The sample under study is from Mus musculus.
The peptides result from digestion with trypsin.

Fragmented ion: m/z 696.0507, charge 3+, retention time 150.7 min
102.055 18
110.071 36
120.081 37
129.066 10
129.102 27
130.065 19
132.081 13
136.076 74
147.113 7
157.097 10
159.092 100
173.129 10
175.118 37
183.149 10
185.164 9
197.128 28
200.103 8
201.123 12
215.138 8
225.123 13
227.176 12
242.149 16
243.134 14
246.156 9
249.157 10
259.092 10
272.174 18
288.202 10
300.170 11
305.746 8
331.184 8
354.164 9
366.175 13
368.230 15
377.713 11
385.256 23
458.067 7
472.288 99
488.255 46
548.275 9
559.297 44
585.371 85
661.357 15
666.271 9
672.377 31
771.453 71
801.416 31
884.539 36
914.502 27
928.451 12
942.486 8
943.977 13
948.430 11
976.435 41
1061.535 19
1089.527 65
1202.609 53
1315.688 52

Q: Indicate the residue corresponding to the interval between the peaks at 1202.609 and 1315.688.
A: Observed 113.079, residue mass 113.084, matched to leucine or isoleucine (L/I).

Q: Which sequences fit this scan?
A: (-17.03)-QLEEQLDHLLLWLSPIR - confident

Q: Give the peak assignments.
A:
102.06 → imm E
110.07 → imm H
159.09 → imm W
173.13 → internal-LS-CO
175.12 → y1
197.13 → a2
201.12 → internal-LS
215.14 → internal-LE-CO
225.12 → b2
227.18 → internal-LL
242.15 → internal-QL
243.13 → internal-LE
259.09 → internal-EE
272.17 → internal-LW-CO
288.20 → y2
300.17 → internal-LW
354.16 → b3
366.18 → internal-LDH
368.23 → y3-NH3
377.71 → y6-NH3++
385.26 → y3
472.29 → y4
585.37 → y5
771.45 → y6
884.54 → y7
976.44 → b8
1089.53 → b9
1202.61 → b10
1315.69 → b11